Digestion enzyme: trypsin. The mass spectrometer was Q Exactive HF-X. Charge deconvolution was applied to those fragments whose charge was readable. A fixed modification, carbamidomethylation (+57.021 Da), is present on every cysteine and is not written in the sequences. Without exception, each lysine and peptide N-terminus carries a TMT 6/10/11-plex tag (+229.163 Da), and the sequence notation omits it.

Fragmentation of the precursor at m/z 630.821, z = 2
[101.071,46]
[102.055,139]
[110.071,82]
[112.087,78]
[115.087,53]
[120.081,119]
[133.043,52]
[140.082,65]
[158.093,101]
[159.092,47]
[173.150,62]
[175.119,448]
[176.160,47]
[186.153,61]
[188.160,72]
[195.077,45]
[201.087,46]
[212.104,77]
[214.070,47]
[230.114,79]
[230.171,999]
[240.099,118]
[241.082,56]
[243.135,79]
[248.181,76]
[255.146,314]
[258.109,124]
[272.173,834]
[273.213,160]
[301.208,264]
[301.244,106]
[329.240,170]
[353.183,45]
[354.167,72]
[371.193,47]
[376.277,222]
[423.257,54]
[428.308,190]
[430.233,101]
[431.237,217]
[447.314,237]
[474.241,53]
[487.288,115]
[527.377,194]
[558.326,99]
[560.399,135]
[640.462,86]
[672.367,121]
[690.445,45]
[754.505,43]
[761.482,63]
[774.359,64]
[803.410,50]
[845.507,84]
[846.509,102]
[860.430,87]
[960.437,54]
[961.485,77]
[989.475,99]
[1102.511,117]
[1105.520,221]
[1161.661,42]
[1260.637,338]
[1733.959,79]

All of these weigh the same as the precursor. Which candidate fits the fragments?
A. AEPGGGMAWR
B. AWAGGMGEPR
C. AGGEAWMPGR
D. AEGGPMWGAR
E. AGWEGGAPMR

Result: B, AWAGGMGEPR. Looking at matched b and y ions, we get 3 for A, 11 for B, 3 for C, 4 for D and 4 for E.

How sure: firm
Ions assigned: 230.171 [intact tag], 272.173 [y2], 175.119 [y1], 1260.637 [precursor], 255.146 [y2-NH3], 301.208 [b1], 273.213 [a1], 102.055 [imm(E)], 672.367 [b5], 487.288 [b2], 158.093 [y1-NH3], 989.475 [b8], 558.326 [b3], 860.430 [b7], 112.087 [imm(R-NH3)], 961.485 [a8], 774.359 [y8], 960.437 [y9], 803.410 [b6], 159.092 [imm(W)]